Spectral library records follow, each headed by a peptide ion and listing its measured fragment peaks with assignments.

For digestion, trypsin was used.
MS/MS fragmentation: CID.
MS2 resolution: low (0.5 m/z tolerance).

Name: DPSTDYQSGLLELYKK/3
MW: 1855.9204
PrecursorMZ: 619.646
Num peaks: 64
185.12 2 a2
213.02 4 b2
282.09 3 b3-H2O
300.09 3 b3
365.12 2
383.22 4
397.37 2
422.80 4
482.50 2 y8^2
493.33 3
516.13 2 b5
517.16 2
519.97 2
525.85 2 y9^2
528.46 3
537.04 7
543.16 12 y14-H2O^3
548.86 4
549.63 3
551.44 3 y4
557.68 3
569.64 9
575.44 8
581.53 45 y15^3
585.20 3
588.24 17
589.94 8 y10^2
591.00 3
592.29 2
596.28 4
601.70 57
602.40 14
605.40 3
606.86 3
607.93 52
608.75 3
610.80 3
671.61 21 y11^2
672.45 2
680.55 3
729.09 52 y12^2
729.98 5
749.51 3
763.68 2
770.45 2
779.65 62 y13^2
780.47 8
791.68 2
793.58 3 y6
796.68 11
797.50 2
814.14 47 y14-H2O^2
814.98 6
820.29 9
821.07 8
823.18 100 y14^2
823.97 15
827.95 6
828.86 3
836.23 6
844.48 6
871.68 2
885.60 4
886.58 2
Chance of being right: 99%

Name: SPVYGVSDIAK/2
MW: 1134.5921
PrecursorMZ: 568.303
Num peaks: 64
185.16 5 b2
235.07 4
263.02 4
284.18 15 b3
285.04 4
326.94 4
419.16 11
445.16 6
447.24 15 b4
448.29 4 b4 iso1
453.37 24
468.34 4
470.21 4
476.44 5
479.07 5
486.23 4 b5-H2O
494.15 6
501.44 4
502.24 4
503.69 4
504.39 5 b5
507.24 4
509.08 7
510.03 16
511.01 100
511.94 14
518.57 4
523.19 5
524.63 22
525.40 7
528.35 9
530.88 5
533.35 18 y5
534.40 5 y5 iso1
540.13 7
542.29 4
546.47 10
547.38 4
549.36 11
550.24 23
551.14 26
551.99 3
557.48 5
558.46 42
559.57 25
560.34 4
588.34 19
589.46 7
603.44 7 b6
632.48 8 y6
671.49 4 y7-H2O
689.46 74 y7
690.45 23 b7
696.01 6
773.47 4
836.51 10
852.50 58 y8
853.50 19 y8 iso1
905.47 4
923.49 17
924.57 13
951.62 17 y9
952.79 4 y9 iso1
989.69 4 b10
Chance of being right: 99%

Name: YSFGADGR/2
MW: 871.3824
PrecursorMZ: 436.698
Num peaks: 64
135.95 4
140.94 4
175.16 3 y1
178.13 10
211.03 3
223.20 21 a2
232.22 6 y2
235.16 2
251.04 38 b2
302.27 4
311.76 15 y6^2
317.18 3
322.49 3
323.18 3
324.86 7
326.33 5
347.40 11 y3
373.36 5
376.42 4
377.38 4
380.19 9 b3-H2O
390.83 9
391.93 4
393.17 3
398.24 4 b3
399.31 3
400.79 6
401.58 5
404.68 4
406.12 3
408.41 12
418.32 43 y4
419.24 24
420.23 6
421.53 3
424.46 7
425.52 7
427.72 78 p-H2O^2
428.50 18
430.50 13
447.13 4
475.42 40 y5
476.39 4 y5 iso1
482.45 3
508.34 4 b5-H2O
522.85 6
526.26 6 b5
526.87 4
532.20 4
533.88 4
537.94 3
557.55 2
571.50 4
590.69 4
597.91 4
615.53 3
622.38 100 y6
623.19 9 y6 iso1
628.72 3
631.47 3
641.39 3 b6
686.31 18
709.49 14 y7
744.48 4
Chance of being right: 99%

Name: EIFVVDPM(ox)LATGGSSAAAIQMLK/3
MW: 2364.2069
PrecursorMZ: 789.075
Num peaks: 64
372.14 11
443.26 9
471.31 19 b4-H2O
489.43 14 b4
519.36 15 y4
588.42 25 b5
616.68 10
632.53 22 y5
665.28 9
694.71 8
703.34 33 y6 or b6
708.59 9
714.50 12
717.68 12 b14^2
736.30 9
744.17 16
752.17 9
761.46 9
762.56 10
763.52 9
767.54 9
770.72 20
771.56 38
772.49 16
773.37 10
774.35 43 y7
775.45 27 y7 iso1
776.85 13
777.79 17
779.38 14
798.54 9
828.83 9
832.27 33 y17^2 or b17^2
845.53 19 y8
846.54 12 y8 iso1
864.94 10
867.32 14
868.16 16
871.68 11
880.70 27
889.31 52 y18^2
890.17 23
921.39 17
923.89 19 b19^2
924.68 27
930.33 26
932.59 13 y9
937.69 10
939.25 100 y19^2
940.08 12
941.56 8
943.35 10
978.72 11
979.89 10
981.11 18
986.75 13
988.75 36 y20^2
1026.47 10
1052.92 20
1053.85 34 b21^2
1060.78 10
1061.99 21 y21^2
1062.76 28
1110.42 32 b22^2
Chance of being right: 99%